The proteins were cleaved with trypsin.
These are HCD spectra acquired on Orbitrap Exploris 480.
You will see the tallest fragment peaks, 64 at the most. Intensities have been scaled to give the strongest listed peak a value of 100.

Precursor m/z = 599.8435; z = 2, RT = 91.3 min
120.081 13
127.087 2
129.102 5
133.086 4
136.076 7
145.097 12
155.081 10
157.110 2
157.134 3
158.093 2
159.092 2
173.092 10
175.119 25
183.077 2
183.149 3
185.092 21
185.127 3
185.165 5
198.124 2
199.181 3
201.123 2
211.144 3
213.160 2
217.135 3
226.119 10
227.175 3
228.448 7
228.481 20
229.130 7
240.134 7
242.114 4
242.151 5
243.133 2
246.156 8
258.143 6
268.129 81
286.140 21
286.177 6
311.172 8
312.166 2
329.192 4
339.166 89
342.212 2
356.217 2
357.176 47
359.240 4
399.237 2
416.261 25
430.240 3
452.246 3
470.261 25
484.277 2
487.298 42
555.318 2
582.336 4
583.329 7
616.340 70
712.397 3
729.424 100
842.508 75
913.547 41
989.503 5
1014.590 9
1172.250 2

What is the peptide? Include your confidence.
(ac)-AATALLEAGLAR
Probability: 99%
Close rivals: none

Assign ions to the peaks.
y1 +R 175.119
y2 +A 246.156
y3 +L 359.240
y4 +G 416.261
y5 +A 487.298
y6 +E 616.340
y7 +L 729.424
y8 +L 842.508
y9 +A 913.547
y10 +T 1014.590
b2 +(ac)-AA 185.092
b3 +T 286.140
b4 +A 357.176
b5 +L 470.261
y1-H2O 157.110
y1-NH3 158.093
y2-NH3 229.130
y3-NH3 342.212
y4-NH3 399.237
b3-H2O 268.129
b4-H2O 339.166
b5-H2O 452.246
a3 258.143
internal AT-CO 145.097
internal AT-H2O 155.081
internal AL-CO 157.134
internal AT 173.092
internal AL 185.127
internal LL-CO 199.181
internal LL 227.175
internal AGL 242.151
internal LE 243.133
internal TAL 286.177
internal LLE 356.217

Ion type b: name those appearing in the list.
b2, b3, b4 and b5.

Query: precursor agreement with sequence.
The error is +0.6 ppm, given a calculated m/z of 599.8431.